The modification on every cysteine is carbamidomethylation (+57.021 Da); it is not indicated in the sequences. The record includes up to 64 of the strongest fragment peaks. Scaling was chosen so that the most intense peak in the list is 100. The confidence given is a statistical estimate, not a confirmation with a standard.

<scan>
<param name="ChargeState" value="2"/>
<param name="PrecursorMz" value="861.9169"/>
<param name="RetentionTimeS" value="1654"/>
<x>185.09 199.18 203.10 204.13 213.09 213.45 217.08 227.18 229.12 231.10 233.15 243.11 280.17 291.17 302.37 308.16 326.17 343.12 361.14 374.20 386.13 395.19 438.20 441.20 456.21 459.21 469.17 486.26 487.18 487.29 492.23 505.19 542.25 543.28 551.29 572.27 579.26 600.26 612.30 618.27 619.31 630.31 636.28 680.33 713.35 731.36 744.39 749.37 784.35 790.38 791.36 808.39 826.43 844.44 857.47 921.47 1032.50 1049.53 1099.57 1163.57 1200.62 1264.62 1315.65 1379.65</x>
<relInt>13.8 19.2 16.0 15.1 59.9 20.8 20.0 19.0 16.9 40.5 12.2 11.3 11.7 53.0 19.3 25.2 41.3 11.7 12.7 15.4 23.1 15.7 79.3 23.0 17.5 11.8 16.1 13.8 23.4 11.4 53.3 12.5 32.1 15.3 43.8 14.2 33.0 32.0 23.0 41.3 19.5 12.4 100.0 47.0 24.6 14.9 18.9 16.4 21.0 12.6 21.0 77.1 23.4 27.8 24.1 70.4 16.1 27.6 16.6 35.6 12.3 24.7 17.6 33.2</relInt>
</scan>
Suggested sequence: ETIDTNQIQEIM[Oxidation]SGK (99%)
Formula: C70H119N19O29S | Protein match: ATP-dependent zinc metalloprotease FtsH (ftsH, A0AAN5T7W4) | Location: 585-599 | Protein's organism: Legionella pneumophila | Precursor neutral mass: 1721.819 Da | Termini: one end was not made by the enzyme | Order not fixed by the main ion series: E1-T2, G14-K15
Assigned peaks: 203.10 a2, 204.13 y2, 213.09 b2-H2O, 217.08 internal DT, 229.12 internal ID, 231.10 b2, 243.11 internal NQ, 291.17 y3, 326.17 b3-H2O, 374.20 y4-CH4SO, 438.20 y4, 441.20 b4-H2O, 459.21 b4, 487.29 y5-CH4SO, 542.25 b5-H2O, 551.29 y5, 680.33 y6, 744.39 y7-CH4SO, 784.35 b7-H2O, 790.38 y7-H2O, 791.36 y7-NH3, 808.39 y7, 857.47 y8-CH4SO, 921.47 y8, 1032.50 y9-NH3, 1049.53 y9, 1099.57 y10-CH4SO, 1163.57 y10, 1200.62 y11-CH4SO, 1264.62 y11, 1315.65 y12-CH4SO, 1379.65 y12

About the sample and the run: Sample species: Legionella pneumophila. Enzymatic digestion was performed using trypsin. Instrument used: Q Exactive. Fragmentation used: HCD.